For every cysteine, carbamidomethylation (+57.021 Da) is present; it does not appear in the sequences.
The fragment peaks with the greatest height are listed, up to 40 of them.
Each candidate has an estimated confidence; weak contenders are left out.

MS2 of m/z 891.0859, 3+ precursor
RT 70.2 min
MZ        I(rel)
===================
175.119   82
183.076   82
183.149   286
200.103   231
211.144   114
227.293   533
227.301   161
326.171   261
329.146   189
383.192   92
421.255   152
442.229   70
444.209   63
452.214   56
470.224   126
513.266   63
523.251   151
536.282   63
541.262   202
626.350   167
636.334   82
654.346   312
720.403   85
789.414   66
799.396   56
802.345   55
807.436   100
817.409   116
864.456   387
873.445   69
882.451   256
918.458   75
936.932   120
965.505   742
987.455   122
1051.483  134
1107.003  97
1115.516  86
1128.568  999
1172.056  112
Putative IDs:
- AQELQQTGVLGAFESSFW[Trp->Kynurenin]HM[Oxidation]QEK (confidence 30%)
Measured neutral mass: 2670.236 Da
Peaks accounted for:
183.08: b(2)-17
200.10: b(2)
329.15: b(3)
442.23: b(4)
799.40: b(7)
802.35: y(13)^2+
936.93: y(16)^2+
987.46: y(17)^2+
1051.48: y(18)^2+
1107.00: y(19)-17^2+
1115.52: y(19)^2+
1172.06: y(20)^2+

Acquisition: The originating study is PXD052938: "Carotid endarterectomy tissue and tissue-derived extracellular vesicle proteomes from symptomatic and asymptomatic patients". Species of origin: Homo sapiens. The protease used was trypsin. MS/MS on Orbitrap Exploris 480, fragmentation by HCD.